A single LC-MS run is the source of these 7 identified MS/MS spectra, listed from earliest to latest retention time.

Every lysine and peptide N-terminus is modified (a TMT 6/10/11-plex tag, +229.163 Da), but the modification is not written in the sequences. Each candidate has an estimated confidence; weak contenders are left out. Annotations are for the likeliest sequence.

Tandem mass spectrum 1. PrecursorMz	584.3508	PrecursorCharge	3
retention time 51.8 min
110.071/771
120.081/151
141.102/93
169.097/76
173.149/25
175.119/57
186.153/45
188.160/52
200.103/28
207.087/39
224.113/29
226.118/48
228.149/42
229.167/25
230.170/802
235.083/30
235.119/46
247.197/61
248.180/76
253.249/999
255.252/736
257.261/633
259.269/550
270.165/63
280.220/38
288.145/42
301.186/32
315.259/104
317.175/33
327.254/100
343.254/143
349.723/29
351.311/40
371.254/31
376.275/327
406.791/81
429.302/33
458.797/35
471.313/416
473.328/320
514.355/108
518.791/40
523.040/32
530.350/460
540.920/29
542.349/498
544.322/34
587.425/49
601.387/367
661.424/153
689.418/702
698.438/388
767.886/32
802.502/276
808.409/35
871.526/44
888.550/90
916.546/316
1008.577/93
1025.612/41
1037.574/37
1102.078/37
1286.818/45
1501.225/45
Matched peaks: [(110.071, "imm H"), (120.081, "imm F"), (141.102, "internal PA-CO"), (169.097, "internal PA"), (200.103, "internal QA"), (226.118, "internal PAG"), (230.170, "whole tag"), (235.119, "internal HP"), (315.259, "a1"), (343.254, "b1"), (349.723, "y5^2"), (376.275, "y1"), (471.313, "b2"), (473.328, "y2"), (514.355, "a3"), (518.791, "b7-NH3^2"), (530.350, "y3"), (542.349, "b3"), (601.387, "y4"), (661.424, "a4"), (689.418, "b4"), (698.438, "y5"), (802.502, "b5"), (888.550, "a6"), (916.546, "b6")]
Candidate: LQAFLNHPAGPK
Probability: 0.99
Other possibilities: n/a
Elemental formula: C76[13C]8H133N19[15N]2O19; Matched intensity: 60%; Backbone bonds with an ion: 11 of 11; Residues whose order the peaks leave open: none

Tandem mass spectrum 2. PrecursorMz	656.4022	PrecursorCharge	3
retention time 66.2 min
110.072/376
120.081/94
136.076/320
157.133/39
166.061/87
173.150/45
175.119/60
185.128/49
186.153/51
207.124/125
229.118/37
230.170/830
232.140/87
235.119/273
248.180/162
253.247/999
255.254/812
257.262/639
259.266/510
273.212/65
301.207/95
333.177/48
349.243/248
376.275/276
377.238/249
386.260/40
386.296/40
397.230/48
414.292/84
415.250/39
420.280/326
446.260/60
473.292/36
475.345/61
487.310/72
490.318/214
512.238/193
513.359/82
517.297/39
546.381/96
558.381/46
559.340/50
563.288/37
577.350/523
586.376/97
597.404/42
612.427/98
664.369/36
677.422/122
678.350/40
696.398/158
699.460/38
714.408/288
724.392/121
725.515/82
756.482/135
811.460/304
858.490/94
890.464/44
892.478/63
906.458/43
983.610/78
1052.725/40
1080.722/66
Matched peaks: [(110.072, "imm H"), (230.170, "whole tag"), (376.275, "y1"), (475.345, "y2"), (487.310, "b3"), (546.381, "y3"), (558.381, "a4"), (586.376, "b4"), (677.422, "y4"), (699.460, "b5"), (756.482, "b6"), (983.610, "b9")]
Candidate: SLGVIGLGGLGHMAVK
Probability: 0.90
Other possibilities: n/a
Elemental formula: C83[13C]8H157N21[15N]2O22S; Matched intensity: 21%; Backbone bonds with an ion: 9 of 15; Residues whose order the peaks leave open: S1-G3, L7-G9, L10-H12

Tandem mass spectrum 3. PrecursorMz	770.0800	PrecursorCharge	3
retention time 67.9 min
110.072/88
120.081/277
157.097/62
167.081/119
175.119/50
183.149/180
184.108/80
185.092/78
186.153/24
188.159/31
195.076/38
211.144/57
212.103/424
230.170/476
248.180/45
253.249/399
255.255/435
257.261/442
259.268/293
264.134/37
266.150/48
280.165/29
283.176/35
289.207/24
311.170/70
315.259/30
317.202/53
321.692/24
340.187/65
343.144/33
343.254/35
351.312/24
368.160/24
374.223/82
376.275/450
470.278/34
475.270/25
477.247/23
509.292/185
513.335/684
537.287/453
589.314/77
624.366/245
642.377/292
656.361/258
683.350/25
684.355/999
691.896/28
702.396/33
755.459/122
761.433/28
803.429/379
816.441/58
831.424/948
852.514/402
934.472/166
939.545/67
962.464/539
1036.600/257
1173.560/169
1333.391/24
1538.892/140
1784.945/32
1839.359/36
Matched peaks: [(110.072, "imm H"), (120.081, "imm F"), (157.097, "internal PS-CO"), (167.081, "internal PS-H2O"), (183.149, "internal PI-CO"), (184.108, "internal PN-CO"), (185.092, "internal PS"), (211.144, "internal PI"), (212.103, "internal PN"), (230.170, "whole tag"), (289.207, "a1"), (311.170, "internal PNV"), (317.202, "b1"), (321.692, "y3^2"), (340.187, "internal PIE"), (343.144, "internal MPN"), (368.160, "internal GYF"), (374.223, "b2"), (376.275, "y1"), (470.278, "y6^2"), (477.247, "internal PIEH"), (509.292, "a3"), (513.335, "y2"), (537.287, "b3"), (624.366, "y3-H2O"), (642.377, "y3"), (656.361, "a4"), (684.355, "b4"), (755.459, "y4"), (803.429, "a5"), (831.424, "b5"), (852.514, "y5"), (934.472, "a6"), (939.545, "y6"), (962.464, "b6"), (1036.600, "y7"), (1173.560, "b8")]
Candidate: SGYFFMPNVPSPIEHK
Probability: 0.99
Other possibilities: n/a
Elemental formula: C103[13C]8H164N22[15N]2O27S; Matched intensity: 78%; Backbone bonds with an ion: 14 of 15; Residues whose order the peaks leave open: P7-N8

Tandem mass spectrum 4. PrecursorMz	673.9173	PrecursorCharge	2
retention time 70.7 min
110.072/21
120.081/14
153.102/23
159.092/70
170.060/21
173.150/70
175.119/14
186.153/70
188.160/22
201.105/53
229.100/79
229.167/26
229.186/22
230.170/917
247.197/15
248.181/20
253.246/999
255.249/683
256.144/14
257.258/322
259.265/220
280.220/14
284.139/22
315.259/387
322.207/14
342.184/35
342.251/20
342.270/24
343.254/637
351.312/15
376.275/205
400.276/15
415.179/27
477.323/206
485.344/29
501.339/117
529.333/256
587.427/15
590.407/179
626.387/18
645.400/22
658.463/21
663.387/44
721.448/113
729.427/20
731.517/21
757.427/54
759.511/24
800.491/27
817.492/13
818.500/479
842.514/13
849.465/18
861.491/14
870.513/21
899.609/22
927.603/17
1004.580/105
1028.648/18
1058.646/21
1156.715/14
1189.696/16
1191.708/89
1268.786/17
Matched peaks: [(159.092, "imm W"), (201.105, "internal PM-CO"), (229.100, "internal PM"), (230.170, "whole tag"), (256.144, "internal WP-CO"), (284.139, "internal WP"), (315.259, "a1"), (342.184, "internal PML"), (343.254, "b1"), (376.275, "y1"), (415.179, "internal WPM"), (477.323, "y2"), (501.339, "a2"), (529.333, "b2"), (590.407, "y3"), (626.387, "b3"), (721.448, "y4"), (729.427, "a4"), (757.427, "b4"), (800.491, "y5-H2O"), (818.500, "y5"), (842.514, "a5"), (870.513, "b5"), (1004.580, "y6")]
Candidate: LWPMLTK
Probability: 0.99
Other possibilities: n/a
Elemental formula: C59[13C]8H109N11[15N]2O13S; Matched intensity: 57%; Backbone bonds with an ion: 6 of 6; Residues whose order the peaks leave open: none

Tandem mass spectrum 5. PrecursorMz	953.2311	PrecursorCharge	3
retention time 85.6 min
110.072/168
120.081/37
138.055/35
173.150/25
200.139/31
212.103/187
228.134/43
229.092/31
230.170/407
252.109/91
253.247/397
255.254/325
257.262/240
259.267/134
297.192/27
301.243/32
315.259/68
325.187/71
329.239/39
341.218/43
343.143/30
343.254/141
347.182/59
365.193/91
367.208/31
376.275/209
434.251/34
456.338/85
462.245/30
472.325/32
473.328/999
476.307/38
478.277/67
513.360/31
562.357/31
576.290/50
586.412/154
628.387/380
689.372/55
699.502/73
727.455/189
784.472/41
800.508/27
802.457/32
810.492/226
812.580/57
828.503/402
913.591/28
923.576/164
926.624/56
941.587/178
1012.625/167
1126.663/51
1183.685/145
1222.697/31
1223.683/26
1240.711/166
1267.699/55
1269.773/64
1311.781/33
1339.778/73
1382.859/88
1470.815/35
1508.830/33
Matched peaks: [(110.072, "imm H"), (200.139, "internal NI-CO"), (212.103, "internal PN"), (228.134, "internal NI"), (229.092, "internal NGG"), (230.170, "whole tag"), (252.109, "internal HN"), (315.259, "a1"), (325.187, "internal PNI"), (341.218, "internal NLL"), (343.143, "internal MPN"), (343.254, "b1"), (365.193, "internal NIH"), (376.275, "y1"), (456.338, "b2"), (462.245, "internal PNIH"), (473.328, "y2"), (478.277, "internal IHNL"), (513.360, "b3"), (576.290, "internal PNIHN"), (586.412, "y3"), (628.387, "b4"), (689.372, "internal PNIHNL"), (699.502, "y4"), (727.455, "b5"), (800.508, "a6"), (810.492, "b6-H2O"), (812.580, "y5"), (828.503, "b6"), (913.591, "a7"), (923.576, "b7-H2O"), (926.624, "y6"), (941.587, "b7"), (1012.625, "b8"), (1126.663, "b9"), (1183.685, "b10"), (1222.697, "b11-H2O"), (1223.683, "b11-NH3"), (1240.711, "b11"), (1311.781, "a12"), (1339.778, "b12"), (1470.815, "b13")]
Candidate: LLGDVTIANGGVMPNIHNLLLPK
Probability: 0.99
Other possibilities: n/a
Elemental formula: C124[13C]8H223N31[15N]2O34S; Matched intensity: 75%; Backbone bonds with an ion: 19 of 22; Residues whose order the peaks leave open: P14-H17

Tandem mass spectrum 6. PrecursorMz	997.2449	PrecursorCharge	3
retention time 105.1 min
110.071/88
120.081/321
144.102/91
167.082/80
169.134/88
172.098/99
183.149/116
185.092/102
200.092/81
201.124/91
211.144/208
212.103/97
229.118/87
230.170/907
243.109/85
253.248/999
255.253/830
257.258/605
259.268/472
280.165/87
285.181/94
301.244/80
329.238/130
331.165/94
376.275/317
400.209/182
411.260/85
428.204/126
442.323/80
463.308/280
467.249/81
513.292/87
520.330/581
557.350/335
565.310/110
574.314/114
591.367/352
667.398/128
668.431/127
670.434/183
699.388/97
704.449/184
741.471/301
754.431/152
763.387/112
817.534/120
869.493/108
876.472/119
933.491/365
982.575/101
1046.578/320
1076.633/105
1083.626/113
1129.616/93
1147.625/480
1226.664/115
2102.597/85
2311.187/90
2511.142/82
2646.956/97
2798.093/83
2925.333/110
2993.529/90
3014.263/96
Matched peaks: [(230.170, "whole tag"), (376.275, "y1"), (411.260, "internal TPIV"), (463.308, "y2"), (520.330, "y3"), (591.367, "y4"), (699.388, "b5-CH4SO"), (704.449, "y5"), (763.387, "b5"), (817.534, "y6"), (869.493, "b7-CH4SO"), (876.472, "b6"), (933.491, "b7"), (982.575, "b8-CH4SO"), (1046.578, "b8"), (1076.633, "y8"), (1083.626, "b9-CH4SO"), (1129.616, "b9-H2O"), (1147.625, "b9"), (1226.664, "b10-H2O")]
Candidate: GTVM[Oxidation]ELGITPIVTSGLVMQLLAGSK
Probability: 0.99
Other possibilities: n/a
Elemental formula: C127[13C]8H235N29[15N]2O39S2; Matched intensity: 39%; Backbone bonds with an ion: 12 of 24; Residues whose order the peaks leave open: G1-E5, P10-V17, M18-Q19

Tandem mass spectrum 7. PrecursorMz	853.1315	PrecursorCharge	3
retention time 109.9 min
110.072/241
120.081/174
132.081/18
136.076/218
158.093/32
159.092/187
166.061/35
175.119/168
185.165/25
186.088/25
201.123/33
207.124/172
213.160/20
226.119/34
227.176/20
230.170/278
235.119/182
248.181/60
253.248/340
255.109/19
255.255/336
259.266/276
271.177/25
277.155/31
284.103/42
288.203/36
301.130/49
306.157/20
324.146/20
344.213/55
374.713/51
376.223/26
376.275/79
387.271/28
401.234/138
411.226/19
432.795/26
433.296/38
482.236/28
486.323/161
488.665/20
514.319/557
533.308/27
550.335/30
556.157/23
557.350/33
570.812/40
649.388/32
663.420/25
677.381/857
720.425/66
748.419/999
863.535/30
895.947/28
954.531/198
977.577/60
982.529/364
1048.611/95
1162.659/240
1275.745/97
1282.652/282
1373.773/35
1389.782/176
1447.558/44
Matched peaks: [(110.072, "imm H"), (136.076, "imm Y"), (158.093, "y1-NH3"), (159.092, "imm W"), (175.119, "y1"), (185.165, "internal VI-CO"), (186.088, "internal NA"), (201.123, "internal SL"), (207.124, "internal PH-CO"), (213.160, "internal VI"), (227.176, "internal LL"), (230.170, "whole tag"), (235.119, "internal PH"), (271.177, "y2-NH3"), (277.155, "internal IY"), (288.203, "y2"), (301.130, "internal WN"), (306.157, "internal APH"), (324.146, "internal HW"), (344.213, "b1"), (376.223, "internal LYV"), (387.271, "y3"), (401.234, "b2"), (486.323, "a3"), (514.319, "b3"), (533.308, "y4-NH3"), (550.335, "y4"), (649.388, "a4"), (663.420, "y5"), (677.381, "b4"), (720.425, "a5"), (748.419, "b5"), (863.535, "y7"), (954.531, "a7"), (977.577, "y8"), (982.529, "b7"), (1048.611, "y9"), (1162.659, "y10"), (1275.745, "y11"), (1282.652, "b9"), (1389.782, "y12")]
Candidate: NGIYAPHWNINANSLLYVIR
Probability: 0.99
Other possibilities: n/a
Elemental formula: C116[13C]4H182N31[15N]O30; Matched intensity: 78%; Backbone bonds with an ion: 17 of 19; Residues whose order the peaks leave open: P6-H7, S14-L15

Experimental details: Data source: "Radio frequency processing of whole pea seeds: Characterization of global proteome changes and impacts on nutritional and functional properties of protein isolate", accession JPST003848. The origin of the sample is Lathyrus oleraceus subsp. oleraceus. Experimental condition: material: seed protein isolate. Peptides were generated by digestion with trypsin. These spectra were measured on Q Exactive.